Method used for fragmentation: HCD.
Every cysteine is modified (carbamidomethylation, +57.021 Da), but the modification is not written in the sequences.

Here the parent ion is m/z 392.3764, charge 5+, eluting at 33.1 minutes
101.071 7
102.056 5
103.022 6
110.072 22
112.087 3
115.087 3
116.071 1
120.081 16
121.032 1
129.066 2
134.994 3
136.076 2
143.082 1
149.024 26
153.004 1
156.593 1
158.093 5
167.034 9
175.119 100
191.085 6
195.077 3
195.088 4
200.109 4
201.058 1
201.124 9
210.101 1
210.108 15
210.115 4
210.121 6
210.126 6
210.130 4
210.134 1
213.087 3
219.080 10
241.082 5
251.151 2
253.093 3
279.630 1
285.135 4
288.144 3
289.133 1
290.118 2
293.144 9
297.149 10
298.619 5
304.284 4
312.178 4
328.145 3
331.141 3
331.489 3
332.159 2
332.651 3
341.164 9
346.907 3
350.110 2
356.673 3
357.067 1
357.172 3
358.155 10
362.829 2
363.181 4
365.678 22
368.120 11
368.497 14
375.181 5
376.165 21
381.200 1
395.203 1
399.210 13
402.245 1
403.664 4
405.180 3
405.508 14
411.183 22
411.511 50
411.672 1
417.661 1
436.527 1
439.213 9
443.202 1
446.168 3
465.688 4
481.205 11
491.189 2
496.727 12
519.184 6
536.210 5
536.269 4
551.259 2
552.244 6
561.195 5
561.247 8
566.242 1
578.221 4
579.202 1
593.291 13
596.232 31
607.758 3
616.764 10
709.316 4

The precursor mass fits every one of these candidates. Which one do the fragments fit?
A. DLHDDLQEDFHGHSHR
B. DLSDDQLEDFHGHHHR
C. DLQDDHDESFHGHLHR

A (DLHDDLQEDFHGHSHR).

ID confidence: high
Explained peaks:
imm Q: 101.07
imm E: 102.06
imm H: 110.07
imm R-NH3: 112.09
imm F: 120.08
y2(2+): 156.59
y1-NH3: 158.09
y1: 175.12
internal HG: 195.09
y3(2+): 200.11
a2: 201.12
internal LH: 251.15
internal HD: 253.09
internal FH: 285.14
y5-H2O(2+): 288.14
y7(3+): 293.14
y5(2+): 297.15
b5(2+): 298.62
y2: 312.18
y8(3+): 331.49
y6-H2O(2+): 356.67
y6(2+): 365.68
internal HDD: 368.12
y3-H2O: 381.20
y3: 399.21
y7(2+): 439.21
b4: 481.21
y8(2+): 496.73
y4: 536.27
y9-H2O(2+): 552.24
y9(2+): 561.25
b5-H2O: 578.22
y5: 593.29
b5: 596.23
y10-NH3(2+): 616.76
b6: 709.32